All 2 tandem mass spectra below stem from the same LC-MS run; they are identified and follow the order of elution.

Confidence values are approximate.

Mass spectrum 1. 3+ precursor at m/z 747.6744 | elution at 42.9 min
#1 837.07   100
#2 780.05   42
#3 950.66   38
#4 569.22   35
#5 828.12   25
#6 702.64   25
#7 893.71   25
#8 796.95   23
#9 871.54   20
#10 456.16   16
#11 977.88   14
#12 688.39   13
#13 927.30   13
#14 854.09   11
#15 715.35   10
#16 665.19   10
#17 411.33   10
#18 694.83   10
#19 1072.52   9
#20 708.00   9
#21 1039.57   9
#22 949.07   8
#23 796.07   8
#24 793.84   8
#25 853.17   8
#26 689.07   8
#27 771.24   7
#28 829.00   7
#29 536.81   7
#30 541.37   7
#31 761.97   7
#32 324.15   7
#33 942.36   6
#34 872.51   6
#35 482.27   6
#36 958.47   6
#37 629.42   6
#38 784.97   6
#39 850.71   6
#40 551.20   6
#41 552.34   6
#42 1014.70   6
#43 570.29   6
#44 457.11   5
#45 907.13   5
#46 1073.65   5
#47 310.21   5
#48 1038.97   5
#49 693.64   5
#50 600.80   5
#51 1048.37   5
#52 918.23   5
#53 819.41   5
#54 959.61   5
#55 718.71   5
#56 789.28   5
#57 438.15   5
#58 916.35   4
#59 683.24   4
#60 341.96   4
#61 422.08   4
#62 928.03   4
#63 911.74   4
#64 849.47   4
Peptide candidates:
1. (+27.99)-NAQNINPSSSQNSQNFATYK (0.85)
PTMs: formylation on the N-terminus; Protein's organism: Mus musculus
What each peak is: y2 (310.21), b3-H2O (324.15), y3 (411.33), b4-H2O (438.15), b4 (456.16), b4 isotope (457.11), y4 (482.27), b5 (569.22), b5 isotope (570.29), y10++ (600.80), y5 (629.42), b6-H2O (665.19), b6 (683.24), y14++ (780.05), y15++ (837.07), b8-H2O (849.47), y7 or b16-H2O++ (871.54), y16++ (893.71), y17++ (950.66), y8 (958.47), y18++ (1014.70), y9 (1072.52), y9 isotope (1073.65)

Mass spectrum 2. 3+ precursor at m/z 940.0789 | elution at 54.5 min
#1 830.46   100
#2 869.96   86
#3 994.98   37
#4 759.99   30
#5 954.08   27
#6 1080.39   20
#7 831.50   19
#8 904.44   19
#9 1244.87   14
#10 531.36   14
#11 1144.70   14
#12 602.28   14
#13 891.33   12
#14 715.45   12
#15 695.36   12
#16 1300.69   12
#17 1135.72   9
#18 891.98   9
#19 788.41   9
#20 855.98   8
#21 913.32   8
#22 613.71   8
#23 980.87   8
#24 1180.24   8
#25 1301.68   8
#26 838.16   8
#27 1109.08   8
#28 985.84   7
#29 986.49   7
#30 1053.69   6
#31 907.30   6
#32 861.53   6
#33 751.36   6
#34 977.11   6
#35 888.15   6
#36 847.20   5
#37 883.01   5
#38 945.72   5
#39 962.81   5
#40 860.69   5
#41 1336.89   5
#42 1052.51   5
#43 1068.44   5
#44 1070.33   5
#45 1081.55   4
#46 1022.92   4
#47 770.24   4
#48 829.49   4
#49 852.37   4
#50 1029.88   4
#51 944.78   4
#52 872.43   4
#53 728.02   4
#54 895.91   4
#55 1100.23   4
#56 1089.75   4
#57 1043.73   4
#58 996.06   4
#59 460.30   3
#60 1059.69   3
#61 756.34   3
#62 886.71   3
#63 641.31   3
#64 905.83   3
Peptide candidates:
1. NHEM(+15.99)LEGNERYEGYC(+47.98)VDLAAEIAK (0.85)
PTMs: oxidation on M4 and trioxidation on C15
What each peak is: y4 (460.30), y5 (531.36), y6 (602.28), b10++ (613.71), b5 (641.31), b11++ (695.36), y7 or y13++ (715.45), b12++ (759.99), b6 (770.24), y8 (830.46), y8 isotope (831.50), b14++ (869.96), a8 (913.32), b16++ (994.98), b9 (1070.33), y10 (1080.39), y10 isotope (1081.55), y19++ (1089.75), b18++ (1109.08), b19-H2O++ (1135.72), b19++ (1144.70), b21++ (1244.87), y12 (1300.69), y12 isotope (1301.68)

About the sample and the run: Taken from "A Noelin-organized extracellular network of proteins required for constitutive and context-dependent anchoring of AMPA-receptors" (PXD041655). The study's record names Mus musculus and Rattus norvegicus. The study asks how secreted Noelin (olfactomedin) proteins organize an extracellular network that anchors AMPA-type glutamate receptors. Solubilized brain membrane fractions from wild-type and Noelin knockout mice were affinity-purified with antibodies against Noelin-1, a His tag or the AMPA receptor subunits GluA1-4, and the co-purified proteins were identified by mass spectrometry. Sample details: method: Orbitrap Elite, nanoLC-MS/MS, CID top-10, positive; genotype: wild type; treatment: affinity purification with anti-GluA1-4 antibody mix. Protease for the digest: trypsin. The spectra were recorded with CID fragmentation. Low-resolution MS/MS; allow 0.5 m/z on fragment masses.